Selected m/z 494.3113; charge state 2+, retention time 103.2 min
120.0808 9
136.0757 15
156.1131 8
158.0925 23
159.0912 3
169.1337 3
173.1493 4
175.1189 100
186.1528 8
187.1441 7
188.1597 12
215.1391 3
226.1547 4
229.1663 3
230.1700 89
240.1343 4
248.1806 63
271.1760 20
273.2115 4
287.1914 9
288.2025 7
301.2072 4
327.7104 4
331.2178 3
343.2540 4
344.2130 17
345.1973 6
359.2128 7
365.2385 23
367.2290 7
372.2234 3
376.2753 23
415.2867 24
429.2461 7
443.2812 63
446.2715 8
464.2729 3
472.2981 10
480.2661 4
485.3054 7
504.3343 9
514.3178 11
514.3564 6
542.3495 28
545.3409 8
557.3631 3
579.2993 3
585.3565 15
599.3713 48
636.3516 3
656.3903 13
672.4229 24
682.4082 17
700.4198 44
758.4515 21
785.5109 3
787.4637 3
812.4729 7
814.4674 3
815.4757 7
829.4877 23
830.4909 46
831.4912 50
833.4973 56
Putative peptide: [TMT6plex]-GGVVGTLR
Confidence: 0.99
Monoisotopic mass: 986.6076 Da
Mass error: +0.5 ppm
Share of listed intensity explained: 52%
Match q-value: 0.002
Protein match: Protein HGH1 homolog (HGH1, Q9BTY7)
Location: 218-225
Protein's organism: Homo sapiens
Interpreted peaks: 175.1189: y1; 288.2025: y2; 446.2715: y4; 545.3409: y5; 287.1914: b1; 344.2130: b2; 443.2812: b3; 542.3495: b4; 599.3713: b5; 700.4198: b6; 158.0925: y1-NH3; 271.1760: y2-NH3; 372.2234: y3-NH3; 429.2461: y4-NH3; 682.4082: b6-H2O; 415.2867: a3; 514.3564: a4; 672.4229: a6; 485.3054: p-H2O++; 187.1441: int(TL-CO); 215.1391: int(TL); 230.1700: cleaved tag

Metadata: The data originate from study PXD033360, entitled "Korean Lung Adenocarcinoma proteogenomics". Biological source: Homo sapiens. Sample conditions: material: lung tissue; clinical group: never-smoker lung adenocarcinoma without EGFR or ALK alteration; extract: tryptic peptides, high-pH reversed-phase fraction, global proteome; fraction: 23. Digestion of the proteins employed trypsin. Fragment spectra were generated by HCD and measured on Q Exactive.